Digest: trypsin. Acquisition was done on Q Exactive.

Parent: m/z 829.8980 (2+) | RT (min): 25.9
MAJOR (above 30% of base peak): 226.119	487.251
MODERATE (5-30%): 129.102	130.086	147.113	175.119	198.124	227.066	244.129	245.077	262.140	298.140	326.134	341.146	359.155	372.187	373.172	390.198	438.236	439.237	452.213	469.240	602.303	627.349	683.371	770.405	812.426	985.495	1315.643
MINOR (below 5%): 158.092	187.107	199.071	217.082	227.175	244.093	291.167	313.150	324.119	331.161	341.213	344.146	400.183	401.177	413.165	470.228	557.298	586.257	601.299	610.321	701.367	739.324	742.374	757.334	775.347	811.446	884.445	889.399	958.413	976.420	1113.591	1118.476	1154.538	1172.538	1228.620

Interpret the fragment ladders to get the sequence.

Neutral precursor mass: 1657.781 Da, from m/z 829.8980 at charge 2+.

We read the y series from the C-terminus, starting from water plus a proton (19.018):
y1 147.113: +128.095 = K
y2 262.140: +115.027 = D
y3 390.198: +128.058 = Q
y4 487.251: +97.053 = P
y6 683.371: +196.120 = possibly P + V (order not shown)
y7 770.405: +87.034 = S
y8 884.445: +114.040 = N
y9 985.495: +101.050 = T
y10 1113.591: +128.096 = K
y11 1228.620: +115.029 = D
y12 1315.643: +87.023 = S
Step from the last y ion to MH+: 343.15 = a gap that this step does not resolve

From the N-terminus, the b series, with one proton (1.007) as its origin:
b2 245.077: +244.070 = possibly D + E, or M(+15.99) + P (order not shown)
b3 344.146: +99.069 = V
b ion 775.347: +431.201 = a gap that this step does not resolve
b ion 976.420: +201.073 = possibly N + S (order not shown)
b ion 1172.538: +196.118 = possibly P + V (order not shown)

The steps fix [244.070]VSDKTNS[196.118]PQDK, where a mass stands for residues that they leave open.

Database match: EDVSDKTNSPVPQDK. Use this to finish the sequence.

244.070: ED, 244.070 by calculation
196.118: PV, 196.121 by calculation
Peptide mass: 1657.780 Da (calculated).

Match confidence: 0.99
Peak annotations:
mz,ion
129.102,y1-H2O
130.086,y1-NH3
147.113,y1
187.107,internal-VS
198.124,internal-PQ-CO
217.082,a2
226.119,internal-PQ
227.066,b2-H2O
244.093,internal-QD
244.129,y2-H2O
245.077,b2
262.140,y2
313.150,internal-SDK-H2O
326.134,b3-H2O
331.161,internal-SDK
341.146,internal-PQD
344.146,b3
372.187,y3-H2O
373.172,y3-NH3
390.198,y3
400.183,internal-TNSP
413.165,b4-H2O
469.240,y4-H2O
470.228,y4-NH3
487.251,y4
557.298,y10++
683.371,y6
757.334,b7-H2O
770.405,y7
775.347,b7
884.445,y8
958.413,b9-H2O
976.420,b9
985.495,y9
1113.591,y10
1154.538,b11-H2O
1172.538,b11
1228.620,y11
1315.643,y12